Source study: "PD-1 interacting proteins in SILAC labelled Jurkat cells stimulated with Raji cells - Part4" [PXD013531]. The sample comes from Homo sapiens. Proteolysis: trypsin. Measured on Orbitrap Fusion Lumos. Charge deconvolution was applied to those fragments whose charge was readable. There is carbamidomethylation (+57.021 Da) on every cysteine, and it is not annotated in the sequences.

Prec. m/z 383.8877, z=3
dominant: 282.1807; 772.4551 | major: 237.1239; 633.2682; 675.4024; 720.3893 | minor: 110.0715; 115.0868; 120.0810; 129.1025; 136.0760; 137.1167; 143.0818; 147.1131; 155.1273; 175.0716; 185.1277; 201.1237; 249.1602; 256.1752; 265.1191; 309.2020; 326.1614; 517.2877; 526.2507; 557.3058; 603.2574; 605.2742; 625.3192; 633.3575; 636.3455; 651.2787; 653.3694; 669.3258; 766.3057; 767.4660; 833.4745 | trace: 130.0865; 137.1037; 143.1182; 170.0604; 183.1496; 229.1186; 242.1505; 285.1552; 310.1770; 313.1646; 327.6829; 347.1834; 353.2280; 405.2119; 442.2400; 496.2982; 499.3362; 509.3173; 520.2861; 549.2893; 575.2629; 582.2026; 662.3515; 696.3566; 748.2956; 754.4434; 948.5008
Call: TYIPPK(+8)GETK(+8) (0.99)
Modifications: a heavy SILAC label on K6 and a heavy SILAC label on K10
Formula: C40[13C]12H84N8[15N]4O16
Precursor error: +0.0 ppm
Share of listed intensity explained: 28%
Cleavages seen: 6 of 9
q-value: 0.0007
Neutral mass: 1148.641 Da
Residues whose order the peaks leave open: T1-Y2, P5-K6, G7-E8
Explained peaks:
136.0760 → imm(Y)
137.1167 → y1-H2O
155.1273 → y1
237.1239 → a2
256.1752 → y2
265.1191 → b2
442.2400 → y4
517.2877 → int. PPK(+8)GE
675.4024 → y6
754.4434 → y7-H2O
772.4551 → y7